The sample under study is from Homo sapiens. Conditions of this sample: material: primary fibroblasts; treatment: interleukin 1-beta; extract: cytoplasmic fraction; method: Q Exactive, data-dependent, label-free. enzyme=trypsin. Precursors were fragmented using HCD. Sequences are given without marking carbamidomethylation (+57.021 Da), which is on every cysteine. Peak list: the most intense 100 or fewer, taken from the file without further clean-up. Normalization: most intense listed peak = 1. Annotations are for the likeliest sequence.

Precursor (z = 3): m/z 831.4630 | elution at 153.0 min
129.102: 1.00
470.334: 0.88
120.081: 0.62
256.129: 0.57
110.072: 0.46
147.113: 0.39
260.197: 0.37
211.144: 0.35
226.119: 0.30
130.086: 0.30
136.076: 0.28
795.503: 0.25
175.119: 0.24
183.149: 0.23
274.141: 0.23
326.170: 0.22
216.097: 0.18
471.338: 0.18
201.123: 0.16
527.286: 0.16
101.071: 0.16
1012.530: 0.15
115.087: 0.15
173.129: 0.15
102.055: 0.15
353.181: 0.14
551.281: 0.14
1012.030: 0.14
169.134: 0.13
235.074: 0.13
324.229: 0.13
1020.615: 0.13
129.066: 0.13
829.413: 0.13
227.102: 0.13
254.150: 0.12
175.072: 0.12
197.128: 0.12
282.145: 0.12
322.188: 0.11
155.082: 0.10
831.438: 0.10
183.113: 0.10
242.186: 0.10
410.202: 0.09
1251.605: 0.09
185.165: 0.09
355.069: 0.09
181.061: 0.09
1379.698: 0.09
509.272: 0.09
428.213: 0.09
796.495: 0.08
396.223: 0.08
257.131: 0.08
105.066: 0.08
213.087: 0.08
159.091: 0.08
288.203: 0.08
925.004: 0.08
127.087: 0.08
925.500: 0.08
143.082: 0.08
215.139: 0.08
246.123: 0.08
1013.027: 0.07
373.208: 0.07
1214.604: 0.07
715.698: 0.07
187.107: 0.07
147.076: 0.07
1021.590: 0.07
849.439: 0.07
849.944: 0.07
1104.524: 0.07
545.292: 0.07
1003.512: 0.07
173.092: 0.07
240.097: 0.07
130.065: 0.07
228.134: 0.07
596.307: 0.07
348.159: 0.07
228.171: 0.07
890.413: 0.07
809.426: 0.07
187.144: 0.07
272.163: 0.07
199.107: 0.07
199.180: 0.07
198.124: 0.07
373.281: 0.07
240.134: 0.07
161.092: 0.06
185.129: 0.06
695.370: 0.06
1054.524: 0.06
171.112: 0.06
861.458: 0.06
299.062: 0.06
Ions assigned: immonium Q at 101.071, immonium H at 110.072, immonium F at 120.081, y1-H2O at 129.102, y1-NH3 at 130.086, a2 at 147.076, y1 at 147.113, b2 at 175.072, y3 2+ at 187.144, y2-H2O at 242.186, int VTA-H2O at 254.150, b3-H2O at 256.129, b3-H2O isotope at 257.131, y2 at 260.197, int VTA at 272.163, b3 at 274.141, int PLL at 324.229, int PID at 326.170, b4 at 373.208, y3 at 373.281, y4 at 470.334, y4 isotope at 471.338, b6-H2O at 527.286, b6 at 545.292, int PQPID at 551.281, y7 at 795.503, b16 2+ at 849.439, b16 2+ isotope at 849.944, y16 2+ at 925.004, y16 2+ isotope at 925.500, b19-NH3 2+ at 1003.512, b19 2+ at 1012.030, b19 2+ isotope at 1012.530, b19 2+ 2nd isotope at 1013.027, y9 at 1020.615
Candidates:
- SSVVTAVKFTISDHPQPIDPLLK (firm)
Mods: none
Chemical formula: C114H186N28O34
Theoretical neutral mass: 2491.3686 Da
Error: -0.6 ppm
Bond coverage: 11 of 22
Precursor neutral mass: 2491.367 Da
Order not shown by the fragments: T5-A6, K8-H14, P15-Q16, P17-D19